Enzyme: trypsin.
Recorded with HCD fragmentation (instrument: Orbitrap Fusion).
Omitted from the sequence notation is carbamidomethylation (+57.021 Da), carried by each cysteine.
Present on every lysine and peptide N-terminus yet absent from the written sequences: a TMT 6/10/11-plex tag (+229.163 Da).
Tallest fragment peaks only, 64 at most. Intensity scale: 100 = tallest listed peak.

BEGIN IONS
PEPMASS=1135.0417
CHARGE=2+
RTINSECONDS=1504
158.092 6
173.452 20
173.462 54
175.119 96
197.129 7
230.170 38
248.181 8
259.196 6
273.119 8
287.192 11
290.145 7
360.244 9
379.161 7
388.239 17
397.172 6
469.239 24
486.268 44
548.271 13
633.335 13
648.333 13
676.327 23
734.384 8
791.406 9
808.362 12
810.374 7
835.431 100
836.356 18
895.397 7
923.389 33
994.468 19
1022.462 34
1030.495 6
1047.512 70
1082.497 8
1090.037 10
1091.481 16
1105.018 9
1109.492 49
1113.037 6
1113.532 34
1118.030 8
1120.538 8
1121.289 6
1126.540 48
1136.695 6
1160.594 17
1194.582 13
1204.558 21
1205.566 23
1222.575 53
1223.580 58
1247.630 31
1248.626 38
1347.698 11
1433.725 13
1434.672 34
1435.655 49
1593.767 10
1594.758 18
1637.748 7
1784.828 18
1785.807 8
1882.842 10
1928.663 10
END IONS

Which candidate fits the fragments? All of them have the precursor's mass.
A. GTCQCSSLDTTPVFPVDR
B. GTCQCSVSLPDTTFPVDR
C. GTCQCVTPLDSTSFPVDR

Answer: B
How many b and y ions match? 12 for A, 20 for B and 11 for C.

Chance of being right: 0.99
Peaks accounted for: 175.12 y1; 290.15 y2; 486.27 y4; 633.34 y5; 734.38 y6; 835.43 y7; 1047.51 y9; 1160.59 y10; 1247.63 y11; 1433.73 y13; 1593.77 y14; 287.19 b1; 388.24 b2; 548.27 b3; 676.33 b4; 836.36 b5; 923.39 b6; 1022.46 b7; 1109.49 b8; 1222.58 b9; 158.09 y1-NH3; 273.12 y2-NH3; 469.24 y4-NH3; 1030.50 y9-NH3; 1091.48 b8-H2O; 1204.56 b9-H2O; 259.20 a1; 360.24 a2; 648.33 a4; 808.36 a5; 895.40 a6; 994.47 a7; 1194.58 a9; 1126.54 p-NH3^2; 197.13 PV internal; 230.17 whole tag; 1205.57 b9-H2O 13C; 1223.58 b9 13C; 1248.63 y11 13C; 1594.76 y14 13C